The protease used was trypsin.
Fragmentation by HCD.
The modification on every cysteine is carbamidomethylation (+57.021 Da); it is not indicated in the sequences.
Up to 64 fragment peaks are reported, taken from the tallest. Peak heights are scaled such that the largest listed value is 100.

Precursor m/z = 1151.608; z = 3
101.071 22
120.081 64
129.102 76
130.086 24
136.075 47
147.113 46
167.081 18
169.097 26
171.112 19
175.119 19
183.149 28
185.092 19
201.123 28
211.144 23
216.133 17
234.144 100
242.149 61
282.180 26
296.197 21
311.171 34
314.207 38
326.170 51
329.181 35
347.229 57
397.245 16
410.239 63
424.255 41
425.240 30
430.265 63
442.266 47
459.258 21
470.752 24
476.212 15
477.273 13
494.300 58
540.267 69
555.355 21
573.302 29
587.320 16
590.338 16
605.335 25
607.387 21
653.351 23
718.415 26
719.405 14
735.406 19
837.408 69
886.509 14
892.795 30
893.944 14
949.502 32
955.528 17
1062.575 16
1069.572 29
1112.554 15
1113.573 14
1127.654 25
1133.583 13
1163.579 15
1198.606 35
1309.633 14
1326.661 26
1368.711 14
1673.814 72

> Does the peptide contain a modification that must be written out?
No, there is none to report.

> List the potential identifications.
1) IQSLIYPALQPLDVDLPSYQENSNFLFLSK: 99%

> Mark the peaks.
101.071 -> imm. Q | 120.081 -> imm. F | 129.102 -> y1-H2O | 130.086 -> y1-NH3 | 136.075 -> imm. Y | 147.113 -> y1 | 167.081 -> internal PS-H2O | 169.097 -> internal PA | 183.149 -> internal PL-CO | 185.092 -> internal PS | 201.123 -> internal SL | 211.144 -> internal PL | 216.133 -> y2-H2O | 234.144 -> y2 | 242.149 -> b2 | 282.180 -> internal PAL | 296.197 -> internal SLI-H2O | 311.171 -> b3-H2O | 314.207 -> internal SLI | 326.170 -> internal PLD | 329.181 -> b3 | 347.229 -> y3 | 410.239 -> internal PALQ | 424.255 -> b4-H2O | 425.240 -> b4-NH3 | 442.266 -> b4 | 476.212 -> internal PSYQ | 477.273 -> y4-NH3 | 494.300 -> y4 | 540.267 -> internal PLDVD | 555.355 -> b5 | 607.387 -> y5 | 653.351 -> internal PLDVDL | 718.415 -> b6 | 837.408 -> y14++ | 886.509 -> b8 | 893.944 -> y15++ | 955.528 -> y8 | 1069.572 -> y9 | 1127.654 -> b10 | 1163.579 -> y20++ | 1198.606 -> y10 | 1309.633 -> y11-NH3 | 1326.661 -> y11 | 1673.814 -> y14